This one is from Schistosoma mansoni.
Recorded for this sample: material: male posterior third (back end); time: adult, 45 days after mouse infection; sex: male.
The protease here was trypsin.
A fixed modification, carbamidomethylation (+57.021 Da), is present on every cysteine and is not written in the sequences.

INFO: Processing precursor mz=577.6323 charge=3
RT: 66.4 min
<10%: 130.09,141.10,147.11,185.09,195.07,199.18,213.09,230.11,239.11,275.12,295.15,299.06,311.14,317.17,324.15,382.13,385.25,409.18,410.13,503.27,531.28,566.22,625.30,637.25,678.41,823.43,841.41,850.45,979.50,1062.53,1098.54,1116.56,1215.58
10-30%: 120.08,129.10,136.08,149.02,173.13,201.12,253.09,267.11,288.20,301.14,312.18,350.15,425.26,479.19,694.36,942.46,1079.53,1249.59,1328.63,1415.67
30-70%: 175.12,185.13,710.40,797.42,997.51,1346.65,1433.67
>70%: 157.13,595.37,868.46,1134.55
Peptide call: ALLSPDHEASN[+0.9840]GLIHR [almost certain, 99%]
Modifications: deamidation on N11; Elemental formula: C74H119N23O25; Calculated mass: 1729.8747 Da; Explained intensity: 74%; Backbone bonds with an ion: 13 of 15; Source protein: Transforming growth factor-beta-induced protein ig-h3 (A0A3Q0KT37); Location: 195-210; Protein's organism: Schistosoma mansoni; Neutral mass: 1729.875 Da; Order taken from the database: A1-L2, G12-L13
Interpreted peaks: 175.12 -> y1; 312.18 -> y2; 425.26 -> y3; 595.37 -> y5; 710.40 -> y6; 797.42 -> y7; 868.46 -> y8; 997.51 -> y9; 1134.55 -> y10; 1249.59 -> y11; 625.30 -> y11++; 1346.65 -> y12; 1433.67 -> y13; 185.13 -> b2; 295.15 -> y2-NH3; 850.45 -> y8-H2O; 979.50 -> y9-H2O; 1116.56 -> y10-H2O; 1328.63 -> y12-H2O; 1415.67 -> y13-H2O; 157.13 -> a2; 173.13 -> int(LS-CO); 185.09 -> int(SP); 201.12 -> int(LS); 213.09 -> int(PD); 239.11 -> int(HE-CO); 253.09 -> int(DH); 267.11 -> int(HE); 350.15 -> int(PDH); 382.13 -> int(DHE); 479.19 -> int(PDHE); 637.25 -> int(PDHEAS)